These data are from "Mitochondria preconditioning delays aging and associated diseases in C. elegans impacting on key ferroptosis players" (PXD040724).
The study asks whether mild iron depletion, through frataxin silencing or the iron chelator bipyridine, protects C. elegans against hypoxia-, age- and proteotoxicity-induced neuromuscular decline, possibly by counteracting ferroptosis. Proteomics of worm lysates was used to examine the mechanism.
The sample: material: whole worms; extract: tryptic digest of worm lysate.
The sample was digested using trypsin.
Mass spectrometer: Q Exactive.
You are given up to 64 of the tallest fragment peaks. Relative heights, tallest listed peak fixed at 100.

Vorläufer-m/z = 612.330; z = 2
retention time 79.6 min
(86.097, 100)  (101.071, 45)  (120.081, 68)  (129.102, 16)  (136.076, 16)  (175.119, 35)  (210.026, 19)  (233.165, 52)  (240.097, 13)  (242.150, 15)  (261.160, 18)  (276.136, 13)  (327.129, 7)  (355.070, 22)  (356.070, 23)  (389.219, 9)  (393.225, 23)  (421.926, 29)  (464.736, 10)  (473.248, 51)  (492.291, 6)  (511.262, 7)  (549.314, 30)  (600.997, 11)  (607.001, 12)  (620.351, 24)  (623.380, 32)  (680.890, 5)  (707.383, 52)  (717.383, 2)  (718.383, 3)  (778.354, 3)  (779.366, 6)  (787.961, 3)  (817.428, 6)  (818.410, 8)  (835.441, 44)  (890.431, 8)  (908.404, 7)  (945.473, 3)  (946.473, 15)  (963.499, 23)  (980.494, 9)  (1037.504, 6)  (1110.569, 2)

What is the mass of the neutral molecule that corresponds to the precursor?
Neutral mass: 1222.645 Da; formula: (m/z − 1.00728) × 2.

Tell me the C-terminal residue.
R, that is, arginine.

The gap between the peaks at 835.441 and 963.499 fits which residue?
The gap amounts to 128.058; the matching residue is glutamine (Q) at residue mass 128.059.

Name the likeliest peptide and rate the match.
LFQQSAGVFAR (confidence 0.99)

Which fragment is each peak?
imm L/I 86.10, imm Q 101.07, imm F 120.08, y(1) 175.12, a(2) 233.17, b(2) 261.16, internal FQ 276.14, b(3) 389.22, y(3) 393.23, y(9)-18^2+ 473.25, y(4) 492.29, y(5) 549.31, y(6) 620.35, y(7) 707.38, y(8)-18 817.43, y(8)-17 818.41, y(8) 835.44, y(9)-17 946.47, y(9) 963.50, y(10) 1110.57